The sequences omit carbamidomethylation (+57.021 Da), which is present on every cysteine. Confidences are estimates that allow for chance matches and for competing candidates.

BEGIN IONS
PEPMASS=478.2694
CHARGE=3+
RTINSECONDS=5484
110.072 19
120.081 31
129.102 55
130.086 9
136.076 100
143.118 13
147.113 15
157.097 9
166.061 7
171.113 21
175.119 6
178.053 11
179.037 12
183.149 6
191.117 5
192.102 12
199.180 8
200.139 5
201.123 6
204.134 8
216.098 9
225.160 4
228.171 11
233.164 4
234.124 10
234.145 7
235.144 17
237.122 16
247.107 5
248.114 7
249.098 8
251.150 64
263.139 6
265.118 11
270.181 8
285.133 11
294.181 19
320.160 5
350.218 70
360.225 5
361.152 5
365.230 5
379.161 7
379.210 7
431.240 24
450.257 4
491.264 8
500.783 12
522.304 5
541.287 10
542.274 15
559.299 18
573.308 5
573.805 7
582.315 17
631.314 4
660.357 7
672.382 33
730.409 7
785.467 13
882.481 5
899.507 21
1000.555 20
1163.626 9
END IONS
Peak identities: 136.08 = imm Y; 129.10 = y1-H2O; 672.38 = y5; 120.08 = imm F; 431.24 = y3; 171.11 = b2; 899.51 = y7; 1000.56 = y8; 110.07 = imm H; 294.18 = y2; 559.30 = y4; 235.14 = VY-CO internal; 582.32 = y9(2+); 237.12 = YT-CO internal; 542.27 = y4-NH3; 147.11 = y1; 785.47 = y6; 143.12 = a2; 500.78 = y8(2+); 265.12 = YT internal; 285.13 = HF internal; 541.29 = y4-H2O; 216.10 = TN internal; 157.10 = GV internal; 130.09 = y1-NH3; 1163.63 = y9; 270.18 = b3; 573.81 = y9-NH3(2+); 379.16 = YTN internal; 379.21 = LQH internal; 660.36 = y11(2+); 263.14 = VY internal; 573.31 = y9-H2O(2+); 320.16 = GVY internal; 361.15 = YTN-H2O internal; 882.48 = y7-NH3; 247.11 = YT-H2O internal; 450.26 = y7(2+); 631.31 = b6-NH3
Likeliest peptide: LGVYTNLLQHFK
How sure: 99%
Mods: none | Elemental formula: C68H105N17O17 | Cleavages seen: 11 of 11 | Observed mass: 1431.786 Da

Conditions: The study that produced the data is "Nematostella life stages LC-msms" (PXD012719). Source species: Nematostella vectensis. Protease used: trypsin. How were the spectra acquired? On Q Exactive, using HCD.